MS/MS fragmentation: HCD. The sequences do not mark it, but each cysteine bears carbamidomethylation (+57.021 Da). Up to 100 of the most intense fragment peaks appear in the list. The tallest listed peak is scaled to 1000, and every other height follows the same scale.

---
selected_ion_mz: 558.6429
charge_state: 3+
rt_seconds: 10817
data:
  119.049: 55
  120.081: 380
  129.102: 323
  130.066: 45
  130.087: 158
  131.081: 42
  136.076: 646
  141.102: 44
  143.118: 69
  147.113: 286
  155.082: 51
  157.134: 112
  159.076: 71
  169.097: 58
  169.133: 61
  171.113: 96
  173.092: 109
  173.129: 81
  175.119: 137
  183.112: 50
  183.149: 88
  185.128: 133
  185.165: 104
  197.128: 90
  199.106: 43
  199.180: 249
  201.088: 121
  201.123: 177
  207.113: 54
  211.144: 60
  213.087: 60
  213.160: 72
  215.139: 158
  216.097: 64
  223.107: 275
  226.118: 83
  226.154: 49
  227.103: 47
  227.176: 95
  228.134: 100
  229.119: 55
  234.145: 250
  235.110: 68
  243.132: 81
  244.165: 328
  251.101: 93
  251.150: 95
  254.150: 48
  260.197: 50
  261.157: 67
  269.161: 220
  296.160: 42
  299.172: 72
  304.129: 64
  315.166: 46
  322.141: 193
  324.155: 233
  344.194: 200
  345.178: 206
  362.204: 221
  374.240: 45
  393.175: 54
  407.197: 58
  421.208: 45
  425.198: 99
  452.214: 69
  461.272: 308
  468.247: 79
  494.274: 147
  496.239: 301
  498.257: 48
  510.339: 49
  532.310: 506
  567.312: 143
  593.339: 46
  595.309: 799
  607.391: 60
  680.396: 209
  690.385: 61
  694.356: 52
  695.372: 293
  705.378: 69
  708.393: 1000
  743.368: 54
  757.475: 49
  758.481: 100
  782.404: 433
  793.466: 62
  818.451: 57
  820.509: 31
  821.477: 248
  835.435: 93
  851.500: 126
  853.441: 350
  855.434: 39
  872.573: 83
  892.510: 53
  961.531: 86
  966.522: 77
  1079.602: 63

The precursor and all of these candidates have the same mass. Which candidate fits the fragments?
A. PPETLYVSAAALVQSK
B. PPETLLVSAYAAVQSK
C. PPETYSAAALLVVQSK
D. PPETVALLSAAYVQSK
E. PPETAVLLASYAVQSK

E, sequence PPETAVLLASYAVQSK. Match counts for b and y ions: 6 for A, 7 for B, 6 for C, 13 for D and 16 for E.

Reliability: 99%
Fragment ions: 129.102 (y1-H2O), 130.087 (y1-NH3), 131.081 (AS-CO internal), 136.076 (imm(Y)), 143.118 (AV-CO internal), 147.113 (y1), 157.134 (LA-CO internal), 159.076 (AS internal), 171.113 (AV internal), 173.092 (y3-NH3(2+)), 185.128 (LA internal), 185.165 (VL-CO internal), 199.106 (PE-CO internal), 199.180 (LL-CO internal), 207.113 (YA-CO internal), 213.160 (VL internal), 216.097 (QS internal), 223.107 (SY-CO internal), 227.103 (PE internal), 227.176 (LL internal), 228.134 (VQ internal), 234.145 (y2), 235.110 (YA internal), 251.101 (SY internal), 296.160 (a3), 299.172 (AVQ internal), 304.129 (ASY-H2O internal), 315.166 (VQS internal), 322.141 (ASY internal), 324.155 (b3), 344.194 (y3-H2O), 345.178 (y3-NH3), 362.204 (y3), 393.175 (ASYA internal), 407.197 (b4-H2O), 421.208 (SYAV internal), 461.272 (y4), 468.247 (a5), 496.239 (b5), 498.257 (PETAV internal), 532.310 (y5), 567.312 (a6), 595.309 (b6), 680.396 (a7), 690.385 (b7-H2O), 695.372 (y6), 708.393 (b7), 782.404 (y7), 821.477 (b8), 835.435 (y8-H2O), 853.441 (y8), 892.510 (b9), 961.531 (b10-H2O), 966.522 (y9), 1079.602 (y10)